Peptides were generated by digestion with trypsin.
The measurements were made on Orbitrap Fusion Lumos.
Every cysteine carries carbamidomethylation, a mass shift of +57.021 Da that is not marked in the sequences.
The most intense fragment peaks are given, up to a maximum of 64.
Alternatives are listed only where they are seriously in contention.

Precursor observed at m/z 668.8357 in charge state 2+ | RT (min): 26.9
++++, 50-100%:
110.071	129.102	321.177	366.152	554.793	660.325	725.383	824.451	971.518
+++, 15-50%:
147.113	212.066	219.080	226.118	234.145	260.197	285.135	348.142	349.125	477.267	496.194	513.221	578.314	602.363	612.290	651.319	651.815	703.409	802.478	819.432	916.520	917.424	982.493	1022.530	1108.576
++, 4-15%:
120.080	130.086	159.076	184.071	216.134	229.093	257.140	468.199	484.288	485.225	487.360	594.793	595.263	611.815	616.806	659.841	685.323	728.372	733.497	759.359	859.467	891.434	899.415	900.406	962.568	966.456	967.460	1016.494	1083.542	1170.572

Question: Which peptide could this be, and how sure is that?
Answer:
* NNHFVFTGVSSK (confidence 99%)

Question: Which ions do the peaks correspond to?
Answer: 110.071 [imm. H], 120.080 [imm. F], 129.102 [y1-H2O], 130.086 [y1-NH3], 147.113 [y1], 159.076 [internal TG], 212.066 [b2-NH3], 216.134 [y2-H2O], 229.093 [b2], 234.145 [y2], 257.140 [internal HF-CO], 285.135 [internal HF], 321.177 [y3], 348.142 [b3-H2O], 349.125 [b3-NH3], 366.152 [b3], 477.267 [y5], 485.225 [a4], 496.194 [b4-NH3], 513.221 [b4], 554.793 [y10^2], 578.314 [y6], 595.263 [b5-NH3], 611.815 [y11^2], 612.290 [b5], 660.325 [parent-NH3^2], 725.383 [y7], 759.359 [b6], 824.451 [y8], 899.415 [b8-H2O], 900.406 [b8-NH3], 917.424 [b8], 971.518 [y9], 1016.494 [b9], 1108.576 [y10]

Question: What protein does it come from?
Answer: Trypsin (CTM58_04345, A0A2M8TTV5), residues 944 to 955; the same sequence is also encoded elsewhere (other genes: 6).